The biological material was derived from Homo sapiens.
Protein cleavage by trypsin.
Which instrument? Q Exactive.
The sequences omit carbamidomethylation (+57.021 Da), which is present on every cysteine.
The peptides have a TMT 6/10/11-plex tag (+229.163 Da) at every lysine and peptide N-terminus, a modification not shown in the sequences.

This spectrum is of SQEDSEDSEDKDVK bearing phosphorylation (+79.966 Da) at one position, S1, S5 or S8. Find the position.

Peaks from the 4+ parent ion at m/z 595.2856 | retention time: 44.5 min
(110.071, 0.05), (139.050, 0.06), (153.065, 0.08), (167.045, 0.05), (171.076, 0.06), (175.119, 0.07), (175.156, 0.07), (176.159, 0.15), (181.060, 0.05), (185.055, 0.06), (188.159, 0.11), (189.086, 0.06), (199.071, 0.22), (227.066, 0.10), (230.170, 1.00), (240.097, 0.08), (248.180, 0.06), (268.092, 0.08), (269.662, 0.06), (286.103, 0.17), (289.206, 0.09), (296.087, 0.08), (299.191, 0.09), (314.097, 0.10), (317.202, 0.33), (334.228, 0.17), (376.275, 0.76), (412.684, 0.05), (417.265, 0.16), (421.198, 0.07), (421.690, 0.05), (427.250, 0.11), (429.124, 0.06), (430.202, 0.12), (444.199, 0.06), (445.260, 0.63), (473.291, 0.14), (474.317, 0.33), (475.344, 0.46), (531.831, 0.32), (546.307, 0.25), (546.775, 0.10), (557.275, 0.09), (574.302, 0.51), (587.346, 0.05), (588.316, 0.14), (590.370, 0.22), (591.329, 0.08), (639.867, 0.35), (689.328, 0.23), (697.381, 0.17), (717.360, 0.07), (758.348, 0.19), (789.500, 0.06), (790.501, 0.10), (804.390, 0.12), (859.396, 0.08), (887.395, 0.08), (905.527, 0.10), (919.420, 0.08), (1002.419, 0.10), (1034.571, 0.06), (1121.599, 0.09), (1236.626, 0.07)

So it is S5: SQEDS[Phospho]EDSEDKDVK. Compatible with y(7)^2+ at 639.867 and y(8)^2+ at 697.381: S5. Not compatible: S8. Evidence: b(1) at 317.202, b(2) at 445.260 and b(3) at 574.302. Fits S5. Does not fit S1.

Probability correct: 99%
Ions assigned: 230.170 tag ion, 376.275 y(1), 445.260 b(2), 574.302 b(3), 475.344 y(2), 639.867 y(7)^2+, 317.202 b(1), 474.317 y(4)^2+, 531.831 y(5)^2+, 546.307 a(3), 689.328 b(4), 590.370 y(3), 758.348 b(5)-98, 697.381 y(8)^2+, 417.265 a(2), 588.316 int DKD, 473.291 int DK, 427.250 b(2)-18, 1002.419 b(7)-98, 289.206 a(1), 557.275 b(3)-17, 887.395 b(6)-98, 717.360 int EDKD, 587.346 y(6)-18^2+